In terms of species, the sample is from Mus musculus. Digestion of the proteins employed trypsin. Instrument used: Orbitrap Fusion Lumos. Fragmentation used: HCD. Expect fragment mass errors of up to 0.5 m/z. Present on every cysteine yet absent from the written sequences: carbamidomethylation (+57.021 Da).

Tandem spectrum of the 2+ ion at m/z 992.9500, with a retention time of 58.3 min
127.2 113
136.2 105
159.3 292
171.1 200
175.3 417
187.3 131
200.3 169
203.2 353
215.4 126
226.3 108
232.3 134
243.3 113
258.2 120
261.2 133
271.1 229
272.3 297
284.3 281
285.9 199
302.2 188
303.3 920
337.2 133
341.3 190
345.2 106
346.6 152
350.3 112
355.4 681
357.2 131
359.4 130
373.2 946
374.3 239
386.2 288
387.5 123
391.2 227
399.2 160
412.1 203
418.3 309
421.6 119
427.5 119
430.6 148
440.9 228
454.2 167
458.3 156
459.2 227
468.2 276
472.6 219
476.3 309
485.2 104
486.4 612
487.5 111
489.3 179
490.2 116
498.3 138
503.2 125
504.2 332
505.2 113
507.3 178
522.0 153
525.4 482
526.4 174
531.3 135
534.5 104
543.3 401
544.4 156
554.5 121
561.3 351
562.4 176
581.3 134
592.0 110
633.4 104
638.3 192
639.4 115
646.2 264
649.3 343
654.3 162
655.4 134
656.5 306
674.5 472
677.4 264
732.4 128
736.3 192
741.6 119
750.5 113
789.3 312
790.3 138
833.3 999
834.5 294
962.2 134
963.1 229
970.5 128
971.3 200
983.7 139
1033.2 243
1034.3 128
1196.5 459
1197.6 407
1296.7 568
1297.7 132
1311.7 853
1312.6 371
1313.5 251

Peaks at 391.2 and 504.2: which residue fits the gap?
The separation is 113.0, consistent with leucine or isoleucine (L/I) at residue mass 113.1.

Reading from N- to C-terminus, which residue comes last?
It is arginine (R).

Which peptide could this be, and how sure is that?
AMSTLGIDYAEPSCADAGR (firm, 99%)

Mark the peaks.
175.3 is y1, 232.3 is y2, 303.3 is y3, 418.3 is y4, 489.3 is y5, 649.3 is y6, 736.3 is y7, 833.3 is y8, 1196.5 is y11, 1311.7 is y12, 741.6 is y14²⁺, 203.2 is b2, 391.2 is b4, 504.2 is b5, 561.3 is b6, 674.5 is b7, 789.3 is b8, 272.3 is b3-H2O, 373.2 is b4-H2O, 486.4 is b5-H2O, 543.3 is b6-H2O, 476.3 is a5, 656.5 is y12²⁺ or b7-H2O, 136.2 is immonium Y, 374.3 is b4-H2O 13C, 487.5 is b5-H2O 13C, 505.2 is b5 13C, 544.4 is b6-H2O 13C, 790.3 is b8 13C, 1197.6 is y11 13C, 1312.6 is y12 13C